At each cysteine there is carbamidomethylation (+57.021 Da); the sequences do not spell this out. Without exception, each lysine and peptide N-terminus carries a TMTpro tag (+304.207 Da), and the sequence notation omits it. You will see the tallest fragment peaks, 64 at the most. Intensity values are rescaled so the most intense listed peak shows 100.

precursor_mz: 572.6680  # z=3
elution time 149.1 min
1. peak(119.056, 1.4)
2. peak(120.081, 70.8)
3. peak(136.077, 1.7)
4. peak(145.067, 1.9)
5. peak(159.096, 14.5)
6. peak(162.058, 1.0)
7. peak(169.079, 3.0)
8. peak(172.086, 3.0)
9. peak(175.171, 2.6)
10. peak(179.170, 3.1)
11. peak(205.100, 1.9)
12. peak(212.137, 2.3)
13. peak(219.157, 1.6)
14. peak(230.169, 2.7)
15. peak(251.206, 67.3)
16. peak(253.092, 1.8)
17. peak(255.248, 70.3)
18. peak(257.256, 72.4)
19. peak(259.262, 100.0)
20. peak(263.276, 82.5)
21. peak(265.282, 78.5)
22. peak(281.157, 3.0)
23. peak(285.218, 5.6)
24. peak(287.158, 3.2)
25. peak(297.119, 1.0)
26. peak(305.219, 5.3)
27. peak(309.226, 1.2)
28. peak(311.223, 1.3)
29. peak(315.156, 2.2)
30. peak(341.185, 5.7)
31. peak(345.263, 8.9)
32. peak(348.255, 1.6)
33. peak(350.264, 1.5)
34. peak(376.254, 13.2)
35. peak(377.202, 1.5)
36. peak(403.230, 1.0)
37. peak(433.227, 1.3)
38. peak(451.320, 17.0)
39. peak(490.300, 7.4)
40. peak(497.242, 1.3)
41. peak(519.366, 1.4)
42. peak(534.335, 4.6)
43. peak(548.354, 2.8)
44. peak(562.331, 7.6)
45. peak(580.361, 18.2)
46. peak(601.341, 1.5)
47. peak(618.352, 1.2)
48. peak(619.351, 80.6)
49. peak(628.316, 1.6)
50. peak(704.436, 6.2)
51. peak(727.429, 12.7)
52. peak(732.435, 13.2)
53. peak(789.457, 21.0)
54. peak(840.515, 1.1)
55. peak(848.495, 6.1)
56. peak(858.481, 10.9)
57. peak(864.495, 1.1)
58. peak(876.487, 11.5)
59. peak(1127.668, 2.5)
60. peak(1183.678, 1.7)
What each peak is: F immonium = 120.081; a1 = 348.255; b1 = 376.254; y1 = 451.320; a2 = 534.335; b2 = 562.331; y2 = 580.361; b3-H2O = 601.341; b3 = 619.351; a4 = 704.436; y3 = 727.429; b4 = 732.435; b5 = 789.457; y4 = 840.515; a6 = 848.495; b6-H2O = 858.481; b6 = 876.487
Peptide call: AWGIGSLFEK (prob. 99%)
PTMs: only the fixed ones
Formula: C69[13C]14H128N14[15N]4O20
Calculated mass: 1714.9903 Da
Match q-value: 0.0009
Precursor neutral mass: 1714.982 Da
Order not shown by the fragments: none

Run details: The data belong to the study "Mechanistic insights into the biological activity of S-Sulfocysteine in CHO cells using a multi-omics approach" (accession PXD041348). Sample source (organism): Cricetulus griseus. Conditions of this sample: run type: fraction series; strain: CHO-K1 GS; material: cells; extract: tryptic peptides, high pH reversed-phase fraction; fraction: fraction 4. The peptides come from proteins digested with trypsin. Which instrument? timsTOF Pro.